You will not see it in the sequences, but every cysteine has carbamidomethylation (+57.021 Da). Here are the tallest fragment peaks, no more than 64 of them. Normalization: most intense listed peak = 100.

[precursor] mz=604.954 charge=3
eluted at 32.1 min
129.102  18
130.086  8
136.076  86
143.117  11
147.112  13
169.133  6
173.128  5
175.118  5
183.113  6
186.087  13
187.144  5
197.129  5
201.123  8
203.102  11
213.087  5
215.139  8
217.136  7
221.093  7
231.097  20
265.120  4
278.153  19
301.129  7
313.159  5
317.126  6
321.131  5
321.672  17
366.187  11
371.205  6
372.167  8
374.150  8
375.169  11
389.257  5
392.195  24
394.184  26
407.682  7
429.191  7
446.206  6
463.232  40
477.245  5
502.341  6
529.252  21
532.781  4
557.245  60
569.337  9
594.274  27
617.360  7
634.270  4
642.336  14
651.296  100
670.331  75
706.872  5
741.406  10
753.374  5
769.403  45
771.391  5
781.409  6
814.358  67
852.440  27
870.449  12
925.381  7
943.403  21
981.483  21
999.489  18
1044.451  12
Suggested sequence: ANAHYIVTEYGMANMK - 99%
PTMs: none
Molecular formula: C79H121N21O24S2
Calculated mass: 1811.8335 Da
Bonds covered: 13 of 15
Protein match: Butyryl-CoA:acetate CoA-transferase (ANACAC_01149, B0MC58)
Protein positions: 393-408
Neutral mass: 1811.840 Da
Explained peaks: {"y1": 147.112, "y2": 278.153, "y3": 392.195, "y4": 463.232, "y5": 594.274, "y6": 651.296, "y7": 814.358, "y7 2+": 407.682, "y8": 943.403, "y9": 1044.451, "b2": 186.087, "b4": 394.184, "b5": 557.245, "b6": 670.331, "b7": 769.403, "b8": 870.449, "b9": 999.489, "y1-H2O": 129.102, "y1-NH3": 130.086, "y3-NH3": 375.169, "y4-NH3": 446.206, "y6-NH3": 634.270, "y8-H2O": 925.381, "b8-H2O": 852.440, "b9-H2O": 981.483, "a4": 366.187, "a5": 529.252, "a6": 642.336, "a7": 741.406, "int. VT-CO": 173.128, "int. VT-H2O": 183.113, "int. VT": 201.123, "int. TE-CO": 203.102, "int. TE-H2O": 213.087, "int. YG": 221.093, "int. TE": 231.097, "int. HY": 301.129, "int. MAN": 317.126, "int. AHY": 372.167, "int. GMAN": 374.150, "imm. Y": 136.076}

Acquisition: Species listed for the study: Anaerostipes caccae and Pseudoramibacter alactolyticus. Experimental condition: material: cells; time: mid-exponential phase. Digestion was done with trypsin. Acquisition: HCD on Q Exactive.